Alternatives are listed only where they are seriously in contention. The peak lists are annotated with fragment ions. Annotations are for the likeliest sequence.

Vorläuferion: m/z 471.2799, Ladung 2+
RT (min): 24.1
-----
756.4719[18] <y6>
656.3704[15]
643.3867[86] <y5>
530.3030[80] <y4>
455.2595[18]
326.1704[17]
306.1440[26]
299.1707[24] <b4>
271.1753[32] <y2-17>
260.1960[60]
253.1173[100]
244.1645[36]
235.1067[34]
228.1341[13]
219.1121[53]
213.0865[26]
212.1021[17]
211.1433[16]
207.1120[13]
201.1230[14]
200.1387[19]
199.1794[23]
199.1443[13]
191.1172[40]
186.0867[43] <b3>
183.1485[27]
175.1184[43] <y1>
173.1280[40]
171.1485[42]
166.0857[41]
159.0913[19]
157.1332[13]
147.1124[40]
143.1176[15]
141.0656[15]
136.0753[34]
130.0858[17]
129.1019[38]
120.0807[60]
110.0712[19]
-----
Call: GGALINQLR (near certain)
Mods: none
Elemental formula: C40H72N14O12
Mass error: -0.2 ppm
Share of listed intensity explained: 25%
Backbone bonds with an ion: 4 of 8
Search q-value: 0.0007

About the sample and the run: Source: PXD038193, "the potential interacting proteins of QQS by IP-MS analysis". The sample was sourced from Arabidopsis thaliana. The protease here was trypsin. These are HCD spectra acquired on LTQ.